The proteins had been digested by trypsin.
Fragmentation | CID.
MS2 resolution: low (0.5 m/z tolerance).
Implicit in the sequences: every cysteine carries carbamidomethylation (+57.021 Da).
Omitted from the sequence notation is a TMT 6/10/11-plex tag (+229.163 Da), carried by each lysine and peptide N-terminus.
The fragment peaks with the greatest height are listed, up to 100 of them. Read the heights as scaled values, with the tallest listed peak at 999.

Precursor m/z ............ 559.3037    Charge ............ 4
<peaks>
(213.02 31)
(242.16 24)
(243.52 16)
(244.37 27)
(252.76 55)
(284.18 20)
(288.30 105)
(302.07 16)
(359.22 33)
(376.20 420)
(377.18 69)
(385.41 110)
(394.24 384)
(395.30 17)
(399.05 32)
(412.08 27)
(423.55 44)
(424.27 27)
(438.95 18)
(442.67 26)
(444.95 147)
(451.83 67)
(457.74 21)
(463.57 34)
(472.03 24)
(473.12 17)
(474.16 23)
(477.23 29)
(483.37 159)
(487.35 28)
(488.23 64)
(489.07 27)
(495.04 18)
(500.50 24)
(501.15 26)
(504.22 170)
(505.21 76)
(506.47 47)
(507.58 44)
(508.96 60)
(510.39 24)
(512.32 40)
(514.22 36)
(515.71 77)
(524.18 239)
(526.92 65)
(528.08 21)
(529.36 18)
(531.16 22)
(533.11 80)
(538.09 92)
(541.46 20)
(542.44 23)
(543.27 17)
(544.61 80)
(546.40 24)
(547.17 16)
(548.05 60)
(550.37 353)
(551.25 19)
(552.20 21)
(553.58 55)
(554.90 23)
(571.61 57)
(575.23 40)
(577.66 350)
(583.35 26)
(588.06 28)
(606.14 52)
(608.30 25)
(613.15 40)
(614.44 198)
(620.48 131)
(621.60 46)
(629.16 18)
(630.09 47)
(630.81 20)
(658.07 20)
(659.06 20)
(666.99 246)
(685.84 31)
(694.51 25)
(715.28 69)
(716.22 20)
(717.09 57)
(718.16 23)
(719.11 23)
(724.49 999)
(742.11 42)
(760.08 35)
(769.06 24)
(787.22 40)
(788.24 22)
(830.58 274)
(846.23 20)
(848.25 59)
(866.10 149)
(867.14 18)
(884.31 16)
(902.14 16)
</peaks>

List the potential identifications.
MLGGEEEKDPDAQK (prob. 99%)

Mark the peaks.
724.49 b9 2+; 376.20 y1; 394.24 y5 2+; 830.58 b11 2+; 666.99 b8 2+; 504.22 y2; 866.10 b12 2+; 288.30 y3 2+; 505.21 y2 M+1; 377.18 y1 M+1

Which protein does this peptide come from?
Complexin-2 (Cplx2, P84086), residues 19 to 32.

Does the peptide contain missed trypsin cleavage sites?
1, after K8.